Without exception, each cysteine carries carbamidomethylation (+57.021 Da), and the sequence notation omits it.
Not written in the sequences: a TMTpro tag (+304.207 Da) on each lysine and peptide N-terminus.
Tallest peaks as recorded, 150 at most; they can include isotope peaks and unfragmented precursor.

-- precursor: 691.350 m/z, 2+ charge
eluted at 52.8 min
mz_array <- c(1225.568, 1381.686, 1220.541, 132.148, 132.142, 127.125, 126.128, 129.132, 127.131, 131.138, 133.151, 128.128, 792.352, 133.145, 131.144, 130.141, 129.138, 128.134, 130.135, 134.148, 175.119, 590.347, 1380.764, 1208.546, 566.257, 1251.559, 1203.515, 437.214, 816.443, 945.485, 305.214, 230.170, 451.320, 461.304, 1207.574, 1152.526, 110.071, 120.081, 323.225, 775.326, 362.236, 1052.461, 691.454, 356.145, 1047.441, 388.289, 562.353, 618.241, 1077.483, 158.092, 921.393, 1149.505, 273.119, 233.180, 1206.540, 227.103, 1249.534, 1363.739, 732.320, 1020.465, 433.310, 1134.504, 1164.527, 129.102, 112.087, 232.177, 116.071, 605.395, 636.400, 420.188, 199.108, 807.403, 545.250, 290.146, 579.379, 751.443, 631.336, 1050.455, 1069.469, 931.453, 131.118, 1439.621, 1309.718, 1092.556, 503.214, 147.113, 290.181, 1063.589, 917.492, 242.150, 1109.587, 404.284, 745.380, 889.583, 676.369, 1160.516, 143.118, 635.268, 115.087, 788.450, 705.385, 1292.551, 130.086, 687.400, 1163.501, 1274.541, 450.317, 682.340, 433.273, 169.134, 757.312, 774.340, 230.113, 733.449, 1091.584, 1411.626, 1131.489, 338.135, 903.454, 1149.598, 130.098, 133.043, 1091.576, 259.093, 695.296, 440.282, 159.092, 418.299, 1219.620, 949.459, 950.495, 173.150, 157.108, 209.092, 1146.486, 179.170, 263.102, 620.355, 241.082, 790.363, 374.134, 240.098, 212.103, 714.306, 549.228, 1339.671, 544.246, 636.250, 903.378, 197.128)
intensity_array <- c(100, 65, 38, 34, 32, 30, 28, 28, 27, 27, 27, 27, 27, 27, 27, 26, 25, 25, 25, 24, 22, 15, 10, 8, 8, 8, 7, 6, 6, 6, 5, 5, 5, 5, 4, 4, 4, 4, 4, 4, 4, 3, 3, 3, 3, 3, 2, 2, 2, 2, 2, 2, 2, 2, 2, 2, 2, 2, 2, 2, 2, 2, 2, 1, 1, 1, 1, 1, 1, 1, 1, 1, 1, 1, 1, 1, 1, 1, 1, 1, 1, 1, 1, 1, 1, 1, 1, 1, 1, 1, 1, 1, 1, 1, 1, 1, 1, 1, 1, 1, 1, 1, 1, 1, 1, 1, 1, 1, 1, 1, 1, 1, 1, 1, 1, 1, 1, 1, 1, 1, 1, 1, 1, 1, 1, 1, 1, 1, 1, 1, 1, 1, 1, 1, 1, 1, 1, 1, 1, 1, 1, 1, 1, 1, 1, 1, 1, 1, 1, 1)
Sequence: GVEPEEFDR [0.99]
Modifications: only the fixed ones | Calculated monoisotopic mass: 1380.6846 Da | Share of listed intensity explained: 70% | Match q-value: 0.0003 | From protein: PHD finger protein 24 (Phf24, A0A8I6GMB9) | Protein positions: 87-95 | Observed mass: 1380.685 Da | Residues whose order the peaks leave open: none
Marked peaks: 175.119 y1 +R, 290.146 y2 +D, 437.214 y3 +F, 566.257 y4 +E, 695.296 y5 +E, 792.352 y6 +P, 921.393 y7 +E, 1020.465 y8 +V, 362.236 b1 +G, 461.304 b2 +V, 590.347 b3 +E, 687.400 b4 +P, 816.443 b5 +E, 945.485 b6 +E, 1092.556 b7 +F, 1207.574 b8 +D, 157.108 y1-H2O, 158.092 y1-NH3, 273.119 y2-NH3, 420.188 y3-NH3, 549.228 y4-NH3, 774.340 y6-H2O, 775.326 y6-NH3, 903.378 y7-H2O, 433.310 a2, 562.353 a3, 788.450 a5, 917.492 a6, 682.340 prec-H2O++, 1381.686 prec, 338.135 internal-EPE-H2O, 356.145 internal-EPE, 503.214 internal-PEEF, 618.241 internal-PEEFD, 112.087 R-NH3 immonium, 120.081 F immonium, 305.214 cleaved tag, 126.128 reporter ion, 127.125 reporter ion, 127.131 reporter ion, 128.128 reporter ion, 128.134 reporter ion, 129.132 reporter ion, 129.138 reporter ion, 130.135 reporter ion, 130.141 reporter ion, 131.138 reporter ion, 131.144 reporter ion, 132.142 reporter ion, 132.148 reporter ion, 133.145 reporter ion, 133.151 reporter ion, 134.148 reporter ion

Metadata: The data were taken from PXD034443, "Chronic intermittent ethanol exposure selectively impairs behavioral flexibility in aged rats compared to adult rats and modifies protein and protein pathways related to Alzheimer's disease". The specimen is from Rattus norvegicus. Digestion enzyme: trypsin. Spectrometer: Q Exactive HF.